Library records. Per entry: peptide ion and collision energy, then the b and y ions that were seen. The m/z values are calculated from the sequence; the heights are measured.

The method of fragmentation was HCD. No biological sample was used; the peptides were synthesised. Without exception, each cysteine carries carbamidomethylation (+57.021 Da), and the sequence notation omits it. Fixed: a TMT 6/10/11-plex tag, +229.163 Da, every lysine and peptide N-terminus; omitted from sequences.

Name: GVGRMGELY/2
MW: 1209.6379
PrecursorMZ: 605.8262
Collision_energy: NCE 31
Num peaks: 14
182.081 26 y1
287.192 5 b1
295.165 19 y2
300.195 22 b4²⁺
365.715 5 b5²⁺
386.260 9 b2
394.226 5 b6²⁺
443.282 5 b3
458.747 100 b7²⁺
515.289 38 b8²⁺
825.392 16 y7
916.487 7 b7
924.461 6 y8
1029.571 6 b8

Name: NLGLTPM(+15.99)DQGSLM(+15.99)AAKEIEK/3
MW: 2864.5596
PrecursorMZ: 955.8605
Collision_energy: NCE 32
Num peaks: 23
344.213 39 b1
376.276 43 y1
457.297 38 b2
505.318 17 y2
514.319 26 b3
552.855 12 y5²⁺
588.374 10 y6²⁺
618.402 18 y3
623.892 20 y7²⁺
627.403 54 b4
697.410 11 y8²⁺
728.450 100 b5
747.445 18 y4
797.468 5 y10²⁺
825.979 12 y11²⁺
890.008 47 y12²⁺
947.521 16 y13²⁺
1069.566 18 y15²⁺
1087.566 19 b8
1104.703 10 y5
1120.089 7 y16²⁺
1175.740 7 y6
1246.777 7 y7

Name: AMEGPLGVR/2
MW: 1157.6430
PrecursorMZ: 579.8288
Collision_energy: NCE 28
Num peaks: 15
175.119 100 y1
274.187 4 y2
301.207 50 b1
331.209 7 y3
432.248 17 b2
444.293 2 y4
541.346 8 y5
561.290 76 b3
598.367 87 y6
618.312 26 b4
727.410 10 y7
828.449 21 b6
858.450 17 y8
885.470 30 b7
984.539 23 b8

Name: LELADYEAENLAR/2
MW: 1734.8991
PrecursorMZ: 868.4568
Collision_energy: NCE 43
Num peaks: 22
175.119 100 y1
246.156 16 y2
343.254 59 b1
359.240 29 y3
472.297 78 b2
473.283 35 y4
585.381 22 b3
602.326 3 y5
656.418 13 b4
673.363 16 y6
771.445 61 b5
802.405 2 y7
934.508 13 b6
965.469 24 y8
1063.551 12 b7
1080.496 3 y9
1134.588 5 b8
1151.533 4 y10
1263.631 3 b9
1264.617 7 y11
1377.674 2 b10
1393.659 2 y12

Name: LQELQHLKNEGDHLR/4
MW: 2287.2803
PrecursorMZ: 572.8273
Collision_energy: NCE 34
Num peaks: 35
175.119 39 y1
213.135 2 y3²⁺
288.203 5 y2
299.159 1 y5²⁺
343.254 16 b1
425.262 61 y3
437.584 2 y9³⁺
471.313 28 b2
483.270 36 y10³⁺
483.638 23 b8³⁺
489.782 40 b6²⁺
521.652 9 b9³⁺
525.957 2 y11³⁺
546.324 14 b7²⁺
563.651 10 y12³⁺
564.666 12 b10³⁺
597.310 19 y5
599.331 98 y8²⁺
600.355 100 b3
622.016 32 b12³⁺
649.352 2 y14³⁺
655.873 77 y9²⁺
667.702 10 b13³⁺
705.397 8 b14³⁺
713.440 36 b4
724.402 71 y10²⁺
726.353 6 y6
781.975 5 b9²⁺
788.431 14 y11²⁺
840.396 13 y7
841.498 40 b5
844.973 3 y12²⁺
846.496 2 b10²⁺
909.495 3 y13²⁺
932.520 3 b12²⁺

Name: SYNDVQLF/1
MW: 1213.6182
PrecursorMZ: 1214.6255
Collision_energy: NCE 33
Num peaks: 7
317.202 11 b1
480.266 9 b2
594.308 11 b3
709.335 100 b4
808.404 34 b5
936.462 47 b6
1049.547 15 b7

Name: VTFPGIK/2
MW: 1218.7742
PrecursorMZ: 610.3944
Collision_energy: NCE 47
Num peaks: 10
329.239 95 b1
376.276 72 y1
430.286 92 b2
489.360 16 y2
546.381 25 y3
577.355 30 b3
643.434 100 y4
731.429 12 b5
790.502 15 y5
891.550 6 y6

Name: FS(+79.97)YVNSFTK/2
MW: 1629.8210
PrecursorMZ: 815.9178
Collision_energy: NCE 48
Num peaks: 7
376.276 93 y1
377.239 100 b1
477.323 48 y2
624.392 15 y3
711.424 14 y4
825.467 11 y5
924.535 5 y6

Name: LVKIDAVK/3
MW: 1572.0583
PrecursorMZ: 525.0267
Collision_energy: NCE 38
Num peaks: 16
343.254 22 b1
376.276 26 y1
400.294 16 b3²⁺
442.323 11 b2
456.836 8 b4²⁺
475.344 8 y2
514.349 100 b5²⁺
546.381 51 y3
549.868 14 b6²⁺
566.379 13 y6²⁺
599.402 9 b7²⁺
615.913 18 y7²⁺
661.408 13 y4
774.492 6 y5
799.581 1 b3
1027.692 2 b5